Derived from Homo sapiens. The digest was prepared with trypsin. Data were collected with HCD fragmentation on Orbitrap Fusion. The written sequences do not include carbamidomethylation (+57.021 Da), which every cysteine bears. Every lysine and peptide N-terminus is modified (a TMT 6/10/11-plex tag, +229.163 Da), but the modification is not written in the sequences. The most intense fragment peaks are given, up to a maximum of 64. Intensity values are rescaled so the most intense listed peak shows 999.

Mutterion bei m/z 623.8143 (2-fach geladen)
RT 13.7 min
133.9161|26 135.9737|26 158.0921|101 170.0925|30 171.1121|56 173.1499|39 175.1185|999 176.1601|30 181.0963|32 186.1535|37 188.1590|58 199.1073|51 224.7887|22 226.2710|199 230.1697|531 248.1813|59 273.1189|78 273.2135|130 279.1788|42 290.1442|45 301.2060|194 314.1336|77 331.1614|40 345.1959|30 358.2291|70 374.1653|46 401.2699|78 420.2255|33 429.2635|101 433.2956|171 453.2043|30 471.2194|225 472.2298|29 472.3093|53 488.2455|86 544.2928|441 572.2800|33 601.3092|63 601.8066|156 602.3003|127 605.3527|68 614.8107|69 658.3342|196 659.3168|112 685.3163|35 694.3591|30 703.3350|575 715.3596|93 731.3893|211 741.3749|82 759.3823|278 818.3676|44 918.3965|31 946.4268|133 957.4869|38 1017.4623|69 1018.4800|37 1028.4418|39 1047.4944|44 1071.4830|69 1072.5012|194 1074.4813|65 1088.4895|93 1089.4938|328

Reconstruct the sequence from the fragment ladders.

With a charge of 2+, the precursor at m/z 623.8143 amounts to 1245.614 Da as a neutral molecule.

With water plus a proton (19.018) as the starting point, the y ladder from the C-terminus reads:
y1 175.1185: +156.1007 = R
y2 290.1442: +115.0257 = D
y4 488.2455: +198.1013 = a gap (could be P + T, in either order)
y 703.3350: +215.0895 = a gap (could be N + T, or Q + S, in either order)
y 818.3676: +115.0326 = D
y 946.4268: +128.0592 = a gap (could be Q, or A + G, in either order)
Beyond the last y ion, up to the whole peptide (MH+): 300.19 = A with the terminal +229.16

Beginning at a proton (1.007), read the b ions from the N-terminus:
b1 301.2060: +300.1987 = A with the terminal +229.16
b2 358.2291: +57.0231 = G
b3 429.2635: +71.0344 = A
b4 544.2928: +115.0293 = D
b5 601.3092: +57.0164 = G
b6 658.3342: +57.0250 = G
b7 759.3823: +101.0481 = T
b9 957.4869: +198.1046 = a gap (could be P + T, in either order)
b10 1072.5012: +115.0143 = D
MH+ minus water minus the last b ion: 156.11 = R

These steps get as far as AGADGGT(198.1046 Da)DR, leaving the gaps open.

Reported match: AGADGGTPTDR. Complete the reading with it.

198.1046 Da is PT, whose residues add up to 198.100.
Its calculated mass is 1245.615 Da, and the precursor gives 1245.614.

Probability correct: 0.99
Ions assigned:
175.12 y1
290.14 y2
488.25 y4
703.34 y7
818.37 y8
946.43 y10
301.21 b1
358.23 b2
429.26 b3
544.29 b4
601.31 b5
658.33 b6
759.38 b7
957.49 b9
1072.50 b10
158.09 y1-17
273.12 y2-17
374.17 y3-17
471.22 y4-17
685.32 y7-18
741.37 b7-18
273.21 a1
401.27 a3
731.39 a7
614.81 parent-18^2
171.11 int TP-28
181.10 int TP-18
199.11 int TP
314.13 int PTD
230.17 tag ion